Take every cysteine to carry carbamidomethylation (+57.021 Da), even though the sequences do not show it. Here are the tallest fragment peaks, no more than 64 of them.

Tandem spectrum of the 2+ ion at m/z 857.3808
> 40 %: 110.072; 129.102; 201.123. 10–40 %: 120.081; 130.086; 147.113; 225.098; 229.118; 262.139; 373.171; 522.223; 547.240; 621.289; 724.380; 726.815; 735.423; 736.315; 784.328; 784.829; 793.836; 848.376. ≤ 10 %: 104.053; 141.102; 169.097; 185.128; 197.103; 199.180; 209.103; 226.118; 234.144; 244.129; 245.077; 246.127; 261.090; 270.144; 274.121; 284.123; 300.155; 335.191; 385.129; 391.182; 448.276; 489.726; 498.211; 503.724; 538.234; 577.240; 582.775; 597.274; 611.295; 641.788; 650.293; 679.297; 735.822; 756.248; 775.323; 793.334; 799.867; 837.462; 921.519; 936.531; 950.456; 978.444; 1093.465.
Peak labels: 147.113 = y1, 262.139 = y2, 391.182 = y3, 522.223 = y4, 621.289 = y5, 736.315 = y6, 799.867 = y14(2+), 229.118 = b2, 300.155 = b3, 978.444 = b9, 1093.465 = b10, 129.102 = y1-H2O, 130.086 = y1-NH3, 244.129 = y2-H2O, 373.171 = y3-H2O, 201.123 = a2, 848.376 = p-H2O(2+), 104.053 = imm M
Candidate sequences:
1. DLADELALVDVMEDK and a calcium ion in place of two protons (+37.947 Da), position not fixed by the fragments 90%
From protein: L-lactate dehydrogenase A chain (Ldha, P06151) | Species: Mus musculus

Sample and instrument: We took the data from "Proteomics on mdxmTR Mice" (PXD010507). The biological material was derived from Mus musculus. Label-free proteomics of skeletal muscle from mdxmTR mice, a Duchenne muscular dystrophy model lacking dystrophin and the telomerase RNA component. Recorded for this sample: strain: mdxmTR; material: skeletal muscle. Proteins were subjected to digestion with trypsin. What were the spectra measured on? Q Exactive.